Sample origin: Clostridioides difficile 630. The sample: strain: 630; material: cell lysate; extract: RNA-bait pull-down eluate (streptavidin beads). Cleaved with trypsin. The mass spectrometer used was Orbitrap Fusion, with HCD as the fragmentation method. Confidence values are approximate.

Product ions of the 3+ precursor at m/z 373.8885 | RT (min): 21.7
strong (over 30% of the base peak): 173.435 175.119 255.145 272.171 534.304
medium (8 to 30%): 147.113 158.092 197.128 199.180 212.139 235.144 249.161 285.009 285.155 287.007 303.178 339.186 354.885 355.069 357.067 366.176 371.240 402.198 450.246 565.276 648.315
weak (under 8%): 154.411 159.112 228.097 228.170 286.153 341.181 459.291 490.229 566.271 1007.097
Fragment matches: 534.304 (y4), 272.171 (y2), 175.119 (y1), 255.145 (y2-NH3), 371.240 (y3), 158.092 (y1-NH3), 197.128 (VP internal), 228.170 (b2)
Candidates:
1) VKGSTIYVPR | 99%
Formula: C51H86N14O14
Calculated monoisotopic mass: 1118.6448 Da
Precursor error: -1.0 ppm
Explained intensity: 44%
Cleavages seen: 5 of 9
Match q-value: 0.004
From protein: Flagellar M-ring protein (fliF, Q18CY4)
Protein positions: 82-91
Protein's organism: Clostridioides difficile
Stretches of unproven order: V1-K2, G3-I6